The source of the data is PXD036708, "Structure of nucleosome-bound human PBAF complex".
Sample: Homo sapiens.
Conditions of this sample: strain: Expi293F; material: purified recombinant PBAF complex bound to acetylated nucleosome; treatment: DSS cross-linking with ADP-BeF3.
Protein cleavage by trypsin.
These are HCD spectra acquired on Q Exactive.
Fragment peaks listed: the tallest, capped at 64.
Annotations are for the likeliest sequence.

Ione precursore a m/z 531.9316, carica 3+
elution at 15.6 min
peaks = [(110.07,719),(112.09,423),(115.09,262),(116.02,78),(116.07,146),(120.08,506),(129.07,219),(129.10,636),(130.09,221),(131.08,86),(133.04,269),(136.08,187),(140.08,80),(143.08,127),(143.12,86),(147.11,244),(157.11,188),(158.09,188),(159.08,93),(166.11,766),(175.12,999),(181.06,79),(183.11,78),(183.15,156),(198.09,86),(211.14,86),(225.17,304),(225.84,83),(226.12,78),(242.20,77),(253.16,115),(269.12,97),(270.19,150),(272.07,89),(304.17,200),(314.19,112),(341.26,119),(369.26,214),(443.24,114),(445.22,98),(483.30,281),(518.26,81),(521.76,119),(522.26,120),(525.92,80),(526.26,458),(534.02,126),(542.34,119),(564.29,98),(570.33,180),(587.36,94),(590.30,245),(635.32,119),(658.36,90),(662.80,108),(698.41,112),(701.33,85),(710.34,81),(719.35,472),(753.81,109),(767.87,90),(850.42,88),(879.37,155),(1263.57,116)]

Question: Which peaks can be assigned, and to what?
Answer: 175.12: y(1) +R | 166.11: y(2)^2+ +R | 304.17: y(4)^2+ +FE | 662.80: y(10)^2+ | 719.35: y(11)^2+ +L | 270.19: b(2) +RL | 369.26: b(3) +V | 483.30: b(4) +N | 570.33: b(5) +S | 1263.57: b(10) | 710.34: b(11)^2+ +R | 157.11: y(1)-18 | 158.09: y(1)-17 | 314.19: y(2)-17 | 443.24: y(3)-17 | 590.30: y(4)-17 | 879.37: y(6)-17 | 253.16: b(2)-17 | 701.33: b(11)-18^2+ | 242.20: a(2) | 341.26: a(3) | 542.34: a(5) | 525.92: precursor-18^3+ | 526.26: precursor-17^3+ | 112.09: R-17 immonium | 120.08: F immonium | 133.04: C(cam) immonium

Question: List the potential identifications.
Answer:
  RLVNSQC[Carbamidomethyl]EFERR 0.99

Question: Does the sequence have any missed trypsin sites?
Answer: The count is 2, after R1 and R11.

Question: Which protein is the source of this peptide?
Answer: Bromodomain-containing protein 7 (BRD7, Q9NPI1), residues 332 to 343.

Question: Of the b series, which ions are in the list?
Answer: b2, b3, b4, b5, b10 and b11.